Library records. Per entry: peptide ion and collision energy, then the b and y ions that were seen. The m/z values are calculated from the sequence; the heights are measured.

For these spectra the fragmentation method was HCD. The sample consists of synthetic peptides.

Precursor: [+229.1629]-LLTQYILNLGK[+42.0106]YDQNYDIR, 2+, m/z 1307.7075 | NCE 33
175.119 170 y1
288.203 999 y2
343.254 370 b1
403.230 50 y3
456.338 330 b2
557.386 220 b3
566.293 30 y4
680.336 40 y5
685.445 270 b4
808.395 310 y6
848.508 330 b5
923.422 60 y7
961.592 280 b6
1074.676 170 b7
1086.485 60 y8
1188.719 110 b8
1256.591 30 y9
1301.803 100 b9
1313.612 150 y10
1358.824 20 b10
1426.696 50 y11
1528.930 20 b11
1540.739 70 y12
1653.823 60 y13
1766.907 30 y14
1807.020 20 b13

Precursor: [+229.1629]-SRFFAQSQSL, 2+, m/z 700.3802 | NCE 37
132.102 290 y1
219.134 340 y2
317.202 50 b1
347.193 30 y3
419.742 160 b5^2
434.225 30 y4
473.303 130 b2
483.772 649 b6^2
527.288 609 b7^2
591.317 999 b8^2
620.372 80 b3
634.833 390 b9^2
767.440 80 b4
838.477 200 b5
966.536 280 b6
1053.568 210 b7
1083.558 40 y9
1181.626 110 b8

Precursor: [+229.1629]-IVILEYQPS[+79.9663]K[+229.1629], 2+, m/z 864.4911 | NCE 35
343.254 999 b1
376.276 140 y1
442.323 310 b2
555.407 260 b3
640.327 30 y3
668.491 180 b4
797.533 250 b5
960.597 110 b6
1088.655 190 b7

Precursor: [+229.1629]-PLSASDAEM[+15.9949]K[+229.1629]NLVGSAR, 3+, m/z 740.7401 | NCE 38
175.119 959 y1
246.156 150 y2
327.223 80 b1
333.188 100 y3
390.210 360 y4
440.307 559 b2
489.278 240 y5
527.339 529 b3
537.335 190 y8^2
598.376 320 b4
602.362 180 y6
685.408 210 b5
716.405 230 y7
800.435 999 b6
871.472 320 b7
916.005 60 b13^2
1000.515 579 b8
1073.663 50 y8

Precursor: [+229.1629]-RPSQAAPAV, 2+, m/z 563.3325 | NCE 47
118.086 110 y1
189.123 290 y2
286.176 669 y3
349.711 959 b4^2
357.213 30 y4
385.230 999 b5^2
386.271 599 b1
420.748 629 b6^2
469.274 210 b7^2
570.356 230 b3
698.415 460 b4
769.452 629 b5
840.489 370 b6
1008.579 30 b8

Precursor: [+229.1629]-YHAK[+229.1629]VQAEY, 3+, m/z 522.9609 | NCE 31
182.081 244 y1
265.650 209 b2^2
301.168 105 b3^2
311.124 35 y2
382.161 23 y3
393.234 128 b1
479.797 685 b4^2
510.219 23 y4
529.332 825 b5^2
530.292 163 b2
593.361 999 b6^2
601.330 35 b3
628.879 604 b7^2
693.401 616 b8^2
966.546 35 y6
1037.583 12 y7

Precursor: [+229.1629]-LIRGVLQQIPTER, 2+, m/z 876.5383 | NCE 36
175.119 999 y1
343.254 270 b1
456.338 100 b2
502.262 420 y4
569.369 679 b8^2
612.439 180 b3
625.911 500 b9^2
648.873 110 y11^2
705.415 80 y12^2
789.482 310 b12^2
984.547 120 y8
1009.672 130 b7
1137.731 330 b8
1140.637 380 y10
1250.815 410 b9
1577.958 310 b12

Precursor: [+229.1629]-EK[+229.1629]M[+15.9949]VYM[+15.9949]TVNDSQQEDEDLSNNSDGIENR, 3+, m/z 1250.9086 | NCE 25
175.119 91 y1
289.162 182 y2
418.204 272 y3
563.323 45 b5^2
588.310 772 y5
636.840 45 b6^2
687.364 45 b7^2
703.337 136 y6
736.898 363 b8^2
790.369 227 y7
793.920 182 b9^2
851.433 999 b10^2
894.949 136 b11^2
904.412 136 y8
958.979 272 b12^2
1018.455 227 y9
1023.008 409 b13^2
1025.433 91 y18^2
1087.529 454 b14^2
1105.487 545 y10
1139.968 91 y20^2
1145.043 454 b15^2
1209.564 363 b16^2
1218.571 545 y11
1267.077 681 b17^2
1272.673 45 b6
1323.619 500 b18^2
1333.598 227 y12
1367.135 182 b19^2
1424.157 91 b20^2
1462.641 136 y13
1472.789 45 b8
1481.178 136 b21^2
1524.694 91 b22^2
1577.667 136 y14
1582.208 318 b23^2
1667.261 91 b25^2
1706.710 91 y15
1731.782 45 b26^2

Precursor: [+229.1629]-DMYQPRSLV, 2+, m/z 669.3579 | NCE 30
118.086 40 y1
231.170 130 y2
318.202 20 y3
345.197 999 b1
474.303 30 y4
476.238 300 b2
497.263 40 y8^2
510.760 719 b6^2
554.276 230 b7^2
571.356 280 y5
610.818 380 b8^2
639.301 360 b3
699.415 90 y6
767.360 719 b4
862.478 100 y7
993.519 300 y8